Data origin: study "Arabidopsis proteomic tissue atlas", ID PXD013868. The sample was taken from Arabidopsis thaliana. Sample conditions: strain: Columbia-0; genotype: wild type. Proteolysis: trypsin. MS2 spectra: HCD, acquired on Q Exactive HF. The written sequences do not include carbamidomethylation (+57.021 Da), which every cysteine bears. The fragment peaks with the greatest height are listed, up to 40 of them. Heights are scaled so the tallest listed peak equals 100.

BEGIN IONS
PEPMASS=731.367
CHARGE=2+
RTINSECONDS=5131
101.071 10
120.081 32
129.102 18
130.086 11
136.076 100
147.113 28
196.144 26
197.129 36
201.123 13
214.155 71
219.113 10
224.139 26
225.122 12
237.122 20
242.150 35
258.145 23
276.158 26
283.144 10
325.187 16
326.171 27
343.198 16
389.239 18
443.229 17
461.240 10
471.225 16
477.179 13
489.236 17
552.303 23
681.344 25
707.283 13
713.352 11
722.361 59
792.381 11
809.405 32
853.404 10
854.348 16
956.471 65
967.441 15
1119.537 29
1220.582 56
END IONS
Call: QLTYFQEYIEK
Estimated confidence: 0.99
Runners-up: n/a
Modifications: none
Elemental formula: C69H100N14O21
Share of listed intensity explained: 77%
Cleavages seen: 9 of 10
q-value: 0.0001
Precursor neutral mass: 1460.719 Da
Residues the ladder does not order: Q1-L2
Fragment ions:
  136.08 imm Y
  214.16 a2+
  956.47 y7+
  722.36 parent-H2O++
  1220.58 y9+
  242.15 b2+
  809.41 y6+
  120.08 imm F
  1119.54 y8+
  147.11 y1+
  326.17 b3-NH3+
  276.16 y2+
  224.14 b2-H2O+
  681.34 y5+
  552.30 y4+
  258.15 y2-H2O+
  129.10 y1-H2O+
  389.24 y3+
  489.24 b4-NH3+
  325.19 b3-H2O+
  343.20 b3+
  225.12 b2-NH3+
  130.09 y1-NH3+
  792.38 y6-NH3+
  101.07 a1+